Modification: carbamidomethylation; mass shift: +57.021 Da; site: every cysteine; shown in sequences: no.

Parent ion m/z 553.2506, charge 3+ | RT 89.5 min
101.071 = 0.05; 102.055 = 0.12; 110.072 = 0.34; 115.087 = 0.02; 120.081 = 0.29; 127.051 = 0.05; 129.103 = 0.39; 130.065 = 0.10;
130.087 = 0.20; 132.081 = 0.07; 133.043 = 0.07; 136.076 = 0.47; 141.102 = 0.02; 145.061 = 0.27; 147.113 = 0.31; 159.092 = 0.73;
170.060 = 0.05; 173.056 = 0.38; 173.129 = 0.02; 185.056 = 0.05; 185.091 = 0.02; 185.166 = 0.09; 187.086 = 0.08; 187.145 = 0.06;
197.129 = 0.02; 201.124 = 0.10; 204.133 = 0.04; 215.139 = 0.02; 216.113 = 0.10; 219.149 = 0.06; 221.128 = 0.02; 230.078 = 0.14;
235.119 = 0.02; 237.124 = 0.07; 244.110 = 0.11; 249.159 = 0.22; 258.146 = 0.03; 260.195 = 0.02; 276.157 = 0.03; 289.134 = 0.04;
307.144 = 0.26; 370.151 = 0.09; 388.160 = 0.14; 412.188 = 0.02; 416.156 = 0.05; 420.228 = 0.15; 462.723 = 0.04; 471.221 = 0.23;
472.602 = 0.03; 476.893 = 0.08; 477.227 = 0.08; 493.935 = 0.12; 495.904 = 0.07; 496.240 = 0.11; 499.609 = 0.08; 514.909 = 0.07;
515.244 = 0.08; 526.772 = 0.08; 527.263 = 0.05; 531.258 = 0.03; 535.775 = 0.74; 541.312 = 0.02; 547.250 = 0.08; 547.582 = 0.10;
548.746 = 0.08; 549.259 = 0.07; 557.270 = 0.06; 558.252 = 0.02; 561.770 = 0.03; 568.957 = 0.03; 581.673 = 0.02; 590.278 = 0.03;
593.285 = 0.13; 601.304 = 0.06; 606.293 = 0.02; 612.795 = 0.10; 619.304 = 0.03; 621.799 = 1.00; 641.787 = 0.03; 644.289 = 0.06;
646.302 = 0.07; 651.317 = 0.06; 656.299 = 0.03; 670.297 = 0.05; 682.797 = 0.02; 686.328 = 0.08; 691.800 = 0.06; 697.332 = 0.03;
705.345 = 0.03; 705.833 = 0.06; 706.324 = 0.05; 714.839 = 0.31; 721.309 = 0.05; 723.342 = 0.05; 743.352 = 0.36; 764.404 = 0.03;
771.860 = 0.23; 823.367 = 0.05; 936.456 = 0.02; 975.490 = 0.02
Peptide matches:
* N[+0.9840]GGWGDIRDHELCK, 99%
Modified residues: deamidation on N1; Theoretical neutral mass: 1656.7315 Da; Share of listed intensity explained: 67%; Source protein: Alpha-1,6-mannosyl-glycoprotein 2-beta-N-acetylglucosaminyltransferase (MGAT2, Q10469); Protein positions: 428-441; Species: Homo sapiens; Residues the ladder does not order: I7-D9, H10-E11
Annotation: 147.113 [y1] | 307.144 [y2] | 420.228 [y3] | 686.328 [y5] | 535.775 [y8++] | 593.285 [y9++] | 621.799 [y10++] | 714.839 [y11++] | 476.893 [y11+++] | 743.352 [y12++] | 495.904 [y12+++] | 771.860 [y13++] | 514.909 [y13+++] | 173.056 [b2] | 230.078 [b3] | 416.156 [b4] | 129.103 [y1-H2O] | 130.087 [y1-NH3] | 289.134 [y2-H2O] | 531.258 [y4-H2O] | 526.772 [y8-H2O++] | 527.263 [y8-NH3++] | 612.795 [y10-H2O++] | 705.833 [y11-H2O++] | 706.324 [y11-NH3++] | 145.061 [a2] | 388.160 [a4] | 547.250 [prec-H2O+++] | 547.582 [prec-NH3+++] | 216.113 [internal GW-CO] | 244.110 [internal GW] | 102.055 [imm(E)] | 110.072 [imm(H)] | 133.043 [imm(C(cam))] | 159.092 [imm(W)] | 477.227 [y11+++ M+1] | 496.240 [y12+++ M+1] | 515.244 [y13+++ M+1]

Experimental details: Derived from Homo sapiens. Sample details: method: Q Exactive, LC-MS/MS. Digestion of the proteins employed trypsin. Ion dissociation was performed by HCD.